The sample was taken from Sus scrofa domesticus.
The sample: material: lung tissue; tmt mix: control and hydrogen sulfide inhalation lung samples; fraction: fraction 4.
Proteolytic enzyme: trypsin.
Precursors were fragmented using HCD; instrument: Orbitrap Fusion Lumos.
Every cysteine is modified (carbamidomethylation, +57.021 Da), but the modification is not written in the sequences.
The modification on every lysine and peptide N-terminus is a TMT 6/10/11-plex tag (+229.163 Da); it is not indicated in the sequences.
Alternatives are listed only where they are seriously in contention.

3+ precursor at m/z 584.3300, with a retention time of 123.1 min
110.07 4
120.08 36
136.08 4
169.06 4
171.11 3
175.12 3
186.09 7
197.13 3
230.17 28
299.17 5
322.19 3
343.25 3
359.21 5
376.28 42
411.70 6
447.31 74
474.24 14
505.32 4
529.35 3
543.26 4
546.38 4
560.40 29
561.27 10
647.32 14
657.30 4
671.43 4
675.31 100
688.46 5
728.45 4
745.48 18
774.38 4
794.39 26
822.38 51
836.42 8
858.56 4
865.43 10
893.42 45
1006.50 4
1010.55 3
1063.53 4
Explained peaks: F immonium (120.08), internal LG (171.11), internal GQ (186.09), cleaved tag (230.17), internal LGQ (299.17), b1 (359.21), y1 (376.28), y2 (447.31), b2 (474.24), b3-H2O (543.26), y3 (560.40), b3 (561.27), a4 (647.32), b4-H2O (657.30), y4-NH3 (671.43), b4 (675.31), y4 (688.46), y5-NH3 (728.45), y5 (745.48), a5 (794.39), b5 (822.38), y6 (858.56), a6 (865.43), b6 (893.42), b7 (1006.50), b8 (1063.53)
Top hit: EDSNFALGQLAK (prob. 99%)
Chemical formula: C72[13C]8H129N17[15N]2O24
Calculated monoisotopic mass: 1749.9667 Da
Mass error: +0.8 ppm
Explained intensity: 91%
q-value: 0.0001
Measured neutral mass: 1749.968 Da